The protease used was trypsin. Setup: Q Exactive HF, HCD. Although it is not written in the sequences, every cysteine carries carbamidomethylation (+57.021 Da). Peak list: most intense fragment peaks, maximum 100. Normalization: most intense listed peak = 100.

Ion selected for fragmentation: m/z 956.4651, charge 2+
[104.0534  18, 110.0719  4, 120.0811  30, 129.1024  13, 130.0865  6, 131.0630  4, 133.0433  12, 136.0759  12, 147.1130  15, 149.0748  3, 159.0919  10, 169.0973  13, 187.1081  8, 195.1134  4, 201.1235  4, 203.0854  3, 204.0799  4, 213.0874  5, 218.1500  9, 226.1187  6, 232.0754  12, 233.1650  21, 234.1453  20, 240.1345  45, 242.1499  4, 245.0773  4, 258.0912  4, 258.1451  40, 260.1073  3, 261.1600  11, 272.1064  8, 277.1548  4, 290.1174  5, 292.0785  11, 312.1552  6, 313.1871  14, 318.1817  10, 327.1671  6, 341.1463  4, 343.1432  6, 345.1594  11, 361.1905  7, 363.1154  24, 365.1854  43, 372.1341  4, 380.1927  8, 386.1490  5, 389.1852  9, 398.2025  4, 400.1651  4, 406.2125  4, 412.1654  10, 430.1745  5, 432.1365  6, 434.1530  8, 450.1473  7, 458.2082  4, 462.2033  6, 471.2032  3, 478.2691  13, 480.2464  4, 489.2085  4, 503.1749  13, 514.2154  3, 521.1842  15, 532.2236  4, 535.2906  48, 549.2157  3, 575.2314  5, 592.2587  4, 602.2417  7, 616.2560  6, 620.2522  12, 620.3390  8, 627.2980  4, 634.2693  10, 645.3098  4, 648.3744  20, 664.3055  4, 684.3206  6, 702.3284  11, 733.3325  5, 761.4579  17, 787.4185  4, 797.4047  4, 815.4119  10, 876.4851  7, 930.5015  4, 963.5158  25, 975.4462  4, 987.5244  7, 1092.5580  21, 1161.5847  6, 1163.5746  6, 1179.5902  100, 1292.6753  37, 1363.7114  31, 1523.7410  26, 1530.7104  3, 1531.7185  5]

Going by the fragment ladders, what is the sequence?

The precursor at m/z 956.4651, charge 2+, has a neutral mass of 1910.916 Da.

In the y series, reading runs from the C-terminus and begins at water plus a proton (19.018):
y1 147.1130: +128.0952 = K
y2 234.1453: +87.0323 = S
y3 365.1854: +131.0401 = M
y4 478.2691: +113.0837 = L/I
y5 535.2906: +57.0215 = G
y6 648.3744: +113.0838 = L/I
y7 761.4579: +113.0835 = L/I
y8 876.4851: +115.0272 = D
y9 963.5158: +87.0307 = S
y10 1092.5580: +129.0422 = E
y11 1179.5902: +87.0322 = S
y12 1292.6753: +113.0851 = L/I
y13 1363.7114: +71.0361 = A
y14 1523.7410: +160.0296 = C(+57.02)
Gap between the last y ion and the whole peptide (MH+): 388.18 = an unread stretch

Stepping through the b ions from the N-terminus, beginning from a proton (1.007):
b2 187.1081: +186.1008 = possibly S + V
b3 258.1451: +71.0370 = A
b4 389.1852: +131.0401 = M
b5 549.2157: +160.0305 = C(+57.02)
b6 620.2522: +71.0365 = A
b7 733.3325: +113.0803 = L/I

That gives {186.1008}AMCALSESDLLGLMSK; these steps do not settle the rest. I and L are not distinguished.

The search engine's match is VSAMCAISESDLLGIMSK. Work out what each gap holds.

VS accounts for the 186.1008 gap (calc. 186.100).
Total: 1910.915 Da calculated, 1910.916 Da from the precursor.

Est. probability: 99%
Annotation: 104.0534 imm M, 129.1024 y1-H2O+, 130.0865 y1-NH3+, 133.0433 imm C(cam), 147.1130 y1+, 169.0973 b2-H2O+, 187.1081 b2+, 201.1235 internal IS, 203.0854 internal AM, 204.0799 internal CA-CO, 232.0754 internal CA, 234.1453 y2+, 240.1345 b3-H2O+, 258.1451 b3+, 272.1064 internal SAM-H2O, 290.1174 internal SAM, 292.0785 internal MC, 345.1594 internal CAI, 361.1905 a4+, 363.1154 internal AMC, 365.1854 y3+, 389.1852 b4+, 434.1530 internal AMCA, 450.1473 internal SAMC, 478.2691 y4+, 535.2906 y5+, 549.2157 b5+, 592.2587 a6+, 602.2417 b6-H2O+, 620.2522 b6+, 648.3744 y6+, 733.3325 b7+, 761.4579 y7+, 876.4851 y8+, 963.5158 y9+, 1092.5580 y10+, 1161.5847 y11-H2O+, 1179.5902 y11+, 1292.6753 y12+, 1363.7114 y13+, 1523.7410 y14+